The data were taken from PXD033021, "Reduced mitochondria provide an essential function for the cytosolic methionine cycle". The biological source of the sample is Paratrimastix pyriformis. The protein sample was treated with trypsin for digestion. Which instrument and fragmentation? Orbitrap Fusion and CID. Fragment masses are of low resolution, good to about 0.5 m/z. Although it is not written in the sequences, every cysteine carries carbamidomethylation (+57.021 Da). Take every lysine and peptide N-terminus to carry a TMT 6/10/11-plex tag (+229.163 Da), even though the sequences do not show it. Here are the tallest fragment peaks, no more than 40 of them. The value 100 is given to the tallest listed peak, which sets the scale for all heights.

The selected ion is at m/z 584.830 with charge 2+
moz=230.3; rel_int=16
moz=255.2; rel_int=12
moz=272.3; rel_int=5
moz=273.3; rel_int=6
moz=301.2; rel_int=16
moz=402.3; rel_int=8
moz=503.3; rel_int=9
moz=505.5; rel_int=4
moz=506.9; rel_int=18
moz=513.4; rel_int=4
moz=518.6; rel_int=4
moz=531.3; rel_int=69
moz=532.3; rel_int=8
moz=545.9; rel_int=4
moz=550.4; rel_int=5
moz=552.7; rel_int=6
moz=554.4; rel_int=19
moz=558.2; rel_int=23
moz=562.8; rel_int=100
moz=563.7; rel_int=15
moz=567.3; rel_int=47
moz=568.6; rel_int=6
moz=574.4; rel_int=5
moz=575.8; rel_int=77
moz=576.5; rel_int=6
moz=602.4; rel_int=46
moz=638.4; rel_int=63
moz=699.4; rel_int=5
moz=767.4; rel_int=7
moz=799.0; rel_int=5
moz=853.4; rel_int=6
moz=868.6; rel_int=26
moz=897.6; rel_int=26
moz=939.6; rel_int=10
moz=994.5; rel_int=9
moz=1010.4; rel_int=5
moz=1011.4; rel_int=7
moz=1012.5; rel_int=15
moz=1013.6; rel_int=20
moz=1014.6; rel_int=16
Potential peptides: {"ATEAPPTPR": "very high"}
Theoretical neutral mass: 1167.6451 Da
Bonds covered: 7 of 8
Precursor neutral mass: 1167.645 Da
Residues the ladder does not order: P6-T7
What each peak is: y2-17 = 255.2 | y2 = 272.3 | a1 = 273.3 | b1 = 301.2 | b2 = 402.3 | a3 = 503.3 | b3-18 = 513.4 | b3 = 531.3 | b3 13C = 532.3 | y5-17 = 550.4 | y5 = 567.3 | a4 = 574.4 | parent-18^2+ = 575.8 | b4 = 602.4 | y6 = 638.4 | b5 = 699.4 | y7 = 767.4 | y8 = 868.6 | b7 = 897.6 | b8 = 994.5